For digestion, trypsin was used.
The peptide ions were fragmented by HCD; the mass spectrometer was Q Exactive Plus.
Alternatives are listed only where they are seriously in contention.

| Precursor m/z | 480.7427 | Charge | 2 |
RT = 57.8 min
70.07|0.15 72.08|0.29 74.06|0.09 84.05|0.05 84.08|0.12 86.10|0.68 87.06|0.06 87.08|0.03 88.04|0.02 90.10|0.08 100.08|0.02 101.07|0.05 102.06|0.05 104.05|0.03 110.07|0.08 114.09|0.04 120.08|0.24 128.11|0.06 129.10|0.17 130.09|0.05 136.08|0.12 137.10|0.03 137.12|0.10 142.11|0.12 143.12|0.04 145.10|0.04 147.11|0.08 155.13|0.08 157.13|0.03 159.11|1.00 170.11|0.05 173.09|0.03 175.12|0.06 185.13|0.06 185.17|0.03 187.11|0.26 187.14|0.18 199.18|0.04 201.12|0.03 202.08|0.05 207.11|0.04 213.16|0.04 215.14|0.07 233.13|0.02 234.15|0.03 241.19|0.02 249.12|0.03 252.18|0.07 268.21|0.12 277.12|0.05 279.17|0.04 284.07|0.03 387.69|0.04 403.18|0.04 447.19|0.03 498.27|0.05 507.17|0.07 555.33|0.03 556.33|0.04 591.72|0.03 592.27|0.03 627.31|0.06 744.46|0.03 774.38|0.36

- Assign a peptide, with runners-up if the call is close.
  1. SVFEDDIK(+8.01) | secure

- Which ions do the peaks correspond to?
  159.11: a2, 86.10: imm L/I, 774.38: y6, 72.08: imm V, 187.11: b2, 120.08: imm F, 268.21: y2, 137.12: y1-H2O, 155.13: y1, 507.17: int. FEDD, 627.31: y5, 102.06: imm E, 84.05: imm E-H2O, 277.12: int. FE, 498.27: y4, 387.69: y6(2+), 249.12: int. FE-CO, 88.04: imm D

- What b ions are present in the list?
  b2.

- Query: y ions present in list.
  y1, y2, y4, y5 and y6.

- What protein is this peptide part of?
  Uncharacterized protein, isoform C (Dmel\CG5742, A0A0B4KFB5), residues 90 to 97.